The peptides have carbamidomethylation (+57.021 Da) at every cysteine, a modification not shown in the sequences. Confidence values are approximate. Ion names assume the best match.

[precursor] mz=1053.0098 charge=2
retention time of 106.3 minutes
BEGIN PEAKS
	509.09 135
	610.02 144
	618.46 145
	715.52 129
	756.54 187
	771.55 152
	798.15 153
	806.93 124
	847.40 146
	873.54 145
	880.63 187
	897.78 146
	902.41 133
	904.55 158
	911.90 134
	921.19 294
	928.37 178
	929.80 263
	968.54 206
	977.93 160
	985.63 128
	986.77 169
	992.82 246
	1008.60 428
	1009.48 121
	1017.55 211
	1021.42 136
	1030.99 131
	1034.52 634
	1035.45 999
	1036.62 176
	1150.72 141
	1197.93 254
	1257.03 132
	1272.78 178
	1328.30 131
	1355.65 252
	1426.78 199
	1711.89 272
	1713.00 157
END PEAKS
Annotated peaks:
1008.60: y20-H2O++
1711.89: b18
1355.65: b14
1017.55: y20++
1426.78: b15
986.77: b20++
1713.00: b18 13C
1021.42: y10
806.93: b17++
Leading candidate: AVSTESGLHDSLGTAADVFLD [secure]
Modifications: none; Chemical formula: C90H141N23O35; Theoretical neutral mass: 2103.9960 Da; Intensity explained: 23%; Bonds covered: 7 of 20; Protein: Porin (MXAN_5855, Q1D031); Location: 258-278; Measured neutral mass: 2104.005 Da; Termini: one end was not made by the enzyme; Stretches of unproven order: V2-S11, L12-T14, A16-D17, F19-L20

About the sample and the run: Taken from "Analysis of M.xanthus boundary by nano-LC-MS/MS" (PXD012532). Species: Myxococcus xanthus DK 1622. Protease used: trypsin. Instrument: LTQ Orbitrap Velos; fragmentation: CID. MS2 resolution: low (0.5 m/z tolerance).